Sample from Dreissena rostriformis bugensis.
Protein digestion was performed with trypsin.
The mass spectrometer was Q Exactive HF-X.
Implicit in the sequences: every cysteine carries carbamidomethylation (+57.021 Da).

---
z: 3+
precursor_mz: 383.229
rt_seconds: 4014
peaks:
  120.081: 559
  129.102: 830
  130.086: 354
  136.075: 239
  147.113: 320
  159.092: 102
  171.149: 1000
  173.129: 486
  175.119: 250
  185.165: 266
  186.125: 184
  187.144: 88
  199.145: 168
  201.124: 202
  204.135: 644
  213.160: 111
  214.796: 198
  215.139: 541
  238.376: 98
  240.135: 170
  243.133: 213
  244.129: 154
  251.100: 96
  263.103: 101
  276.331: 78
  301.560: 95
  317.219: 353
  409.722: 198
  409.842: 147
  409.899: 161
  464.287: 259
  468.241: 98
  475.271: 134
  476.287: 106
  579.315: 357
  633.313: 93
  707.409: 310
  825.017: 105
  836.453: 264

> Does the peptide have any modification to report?
No.

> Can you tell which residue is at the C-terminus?
Lysine, i.e. K.

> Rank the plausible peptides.
VVLEKDFIGK, near certain

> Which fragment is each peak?
147.113 y1 | 204.135 y2 | 317.219 y3 | 464.287 y4 | 579.315 y5 | 707.409 y6 | 836.453 y7 | 475.271 y8 2+ | 199.145 b2 | 129.102 y1-H2O | 130.086 y1-NH3 | 186.125 y2-H2O | 409.722 y7-H2O 2+ | 171.149 a2 | 185.165 int VL-CO | 213.160 int VL | 215.139 int LE-CO | 243.133 int LE | 244.129 int KD | 263.103 int DF | 120.081 imm. F

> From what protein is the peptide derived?
Pyruvate dehydrogenase phosphatase regulatory subunit, mitochondrial (DPMN_179760, A0A9D4EHQ1, Dreissena polymorpha), residues 776 to 785.

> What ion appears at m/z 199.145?
m/z 199.145 is due to b2, that is, the first 2 residues (VV), charge 1+.

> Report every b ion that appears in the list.
b2.

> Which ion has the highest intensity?
Ion: a2. m/z: 171.149. Corresponds to the first 2 residues (VV), charge 1+, minus CO.